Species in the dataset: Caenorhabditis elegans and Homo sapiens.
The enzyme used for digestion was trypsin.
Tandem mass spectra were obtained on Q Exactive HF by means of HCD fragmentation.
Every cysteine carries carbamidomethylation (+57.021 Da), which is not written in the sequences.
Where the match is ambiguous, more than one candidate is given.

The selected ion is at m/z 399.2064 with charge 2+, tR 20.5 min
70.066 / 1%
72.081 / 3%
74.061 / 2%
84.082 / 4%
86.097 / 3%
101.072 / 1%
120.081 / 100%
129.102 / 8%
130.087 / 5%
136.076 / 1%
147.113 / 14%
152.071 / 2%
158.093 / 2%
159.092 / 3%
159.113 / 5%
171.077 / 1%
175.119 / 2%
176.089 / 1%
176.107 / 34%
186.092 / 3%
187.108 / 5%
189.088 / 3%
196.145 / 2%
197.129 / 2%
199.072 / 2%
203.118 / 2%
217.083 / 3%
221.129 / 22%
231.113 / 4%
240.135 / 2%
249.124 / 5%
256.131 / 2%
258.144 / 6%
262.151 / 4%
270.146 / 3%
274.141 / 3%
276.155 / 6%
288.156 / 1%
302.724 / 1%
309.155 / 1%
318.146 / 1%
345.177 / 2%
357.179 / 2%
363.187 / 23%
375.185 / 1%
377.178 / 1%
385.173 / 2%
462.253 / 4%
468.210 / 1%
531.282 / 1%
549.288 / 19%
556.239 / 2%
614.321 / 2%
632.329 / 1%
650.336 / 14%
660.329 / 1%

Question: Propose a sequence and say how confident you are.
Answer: FTSVSEK (99%)

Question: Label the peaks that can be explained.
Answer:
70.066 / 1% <unassigned>
72.081 / 3% <V immonium>
74.061 / 2% <T immonium>
84.082 / 4% <K-NH3 immonium>
86.097 / 3% <unassigned>
101.072 / 1% <unassigned>
120.081 / 100% <F immonium>
129.102 / 8% <y1-H2O>
130.087 / 5% <y1-NH3>
136.076 / 1% <unassigned>
147.113 / 14% <y1>
152.071 / 2% <unassigned>
158.093 / 2% <unassigned>
159.092 / 3% <unassigned>
159.113 / 5% <int SV-CO>
171.077 / 1% <int TS-H2O>
175.119 / 2% <unassigned>
176.089 / 1% <unassigned>
176.107 / 34% <unassigned>
186.092 / 3% <unassigned>
187.108 / 5% <int SV>
189.088 / 3% <int TS>
196.145 / 2% <unassigned>
197.129 / 2% <unassigned>
199.072 / 2% <int SE-H2O>
203.118 / 2% <unassigned>
217.083 / 3% <int SE>
221.129 / 22% <a2>
231.113 / 4% <b2-H2O>
240.135 / 2% <unassigned>
249.124 / 5% <b2>
256.131 / 2% <int SVS-H2O>
258.144 / 6% <y2-H2O>
262.151 / 4% <unassigned>
270.146 / 3% <int TSV-H2O>
274.141 / 3% <int SVS>
276.155 / 6% <y2>
288.156 / 1% <int TSV>
302.724 / 1% <unassigned>
309.155 / 1% <unassigned>
318.146 / 1% <b3-H2O>
345.177 / 2% <y3-H2O>
357.179 / 2% <unassigned>
363.187 / 23% <y3>
375.185 / 1% <int TSVS>
377.178 / 1% <unassigned>
385.173 / 2% <unassigned>
462.253 / 4% <y4>
468.210 / 1% <unassigned>
531.282 / 1% <y5-H2O>
549.288 / 19% <y5>
556.239 / 2% <unassigned>
614.321 / 2% <unassigned>
632.329 / 1% <y6-H2O>
650.336 / 14% <y6>
660.329 / 1% <unassigned>